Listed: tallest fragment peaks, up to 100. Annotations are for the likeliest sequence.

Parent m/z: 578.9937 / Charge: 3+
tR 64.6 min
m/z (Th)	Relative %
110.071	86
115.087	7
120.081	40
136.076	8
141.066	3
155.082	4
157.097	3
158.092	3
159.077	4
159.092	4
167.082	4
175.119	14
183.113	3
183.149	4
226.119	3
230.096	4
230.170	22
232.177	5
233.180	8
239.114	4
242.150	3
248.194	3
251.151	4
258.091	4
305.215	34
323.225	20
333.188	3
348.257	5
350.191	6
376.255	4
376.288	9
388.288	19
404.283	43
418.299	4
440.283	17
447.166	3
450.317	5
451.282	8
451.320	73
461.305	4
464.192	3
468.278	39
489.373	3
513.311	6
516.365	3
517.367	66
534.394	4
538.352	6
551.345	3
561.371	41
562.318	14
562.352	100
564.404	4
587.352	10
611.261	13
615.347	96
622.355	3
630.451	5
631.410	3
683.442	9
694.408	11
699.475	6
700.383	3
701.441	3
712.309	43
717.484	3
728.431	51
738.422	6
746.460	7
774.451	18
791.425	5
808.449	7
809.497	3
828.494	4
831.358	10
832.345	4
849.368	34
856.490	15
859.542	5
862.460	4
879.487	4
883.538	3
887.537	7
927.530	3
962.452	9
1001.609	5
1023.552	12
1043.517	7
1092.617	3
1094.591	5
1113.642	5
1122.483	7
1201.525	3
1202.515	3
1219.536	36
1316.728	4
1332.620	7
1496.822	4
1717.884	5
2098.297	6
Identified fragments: 451.320 y1 +K(tmtpro) | 694.408 y3 +DQ | 808.449 y4 +N | 879.487 y5 +A | 468.278 b1 +(tmtpro)-Y | 615.347 b2 +F | 728.431 b3 +L | 856.490 b4 +Q | 927.530 b5 +A | 561.371 y2-H2O | 562.352 y2-NH3 | 791.425 y4-NH3 | 862.460 y5-NH3 | 1023.552 b6-H2O | 440.283 a1 | 587.352 a2 | 828.494 a4 | 120.081 immonium F | 136.076 immonium Y | 305.215 cleaved tag
Proposed peptides:
  (tmtpro)-YFLQANDQK(tmtpro)	99%
Modifications: a TMTpro tag on the N-terminus and a TMTpro tag on K9
Formula: C67[13C]14H125N15[15N]4O22
Monoisotopic mass: 1733.9598 Da
Bond coverage: 7 of 8
From protein: RCG43087, isoform CRA_a (Plekha2, A6IW22)
Protein positions: 91-99
Protein's organism: Rattus norvegicus
Observed mass: 1733.959 Da
Stretches of unproven order: D7-Q8
Likely co-fragmented peptide: (tmtpro)-VLPC(cam)LHTFC(cam)ER, 3+, precursor 579.30. Ions: 175.119 y1 | 464.192 y3 | 517.367 b2 | 611.261 y4 | 712.309 y5 | 774.451 b4 | 849.368 y6 | 887.537 b5 | 962.452 y7 | 1122.483 y8 | 1219.536 y9 | 1332.620 y10

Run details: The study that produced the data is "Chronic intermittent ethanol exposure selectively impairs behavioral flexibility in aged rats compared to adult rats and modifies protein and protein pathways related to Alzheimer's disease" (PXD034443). Sample species: Rattus norvegicus. Sample conditions: material: hippocampus; time: young adult (8 weeks old at start); tmt mix: ethanol gavage and water gavage rats; fraction: 12. The protein sample was treated with trypsin for digestion. Measured on Q Exactive HF.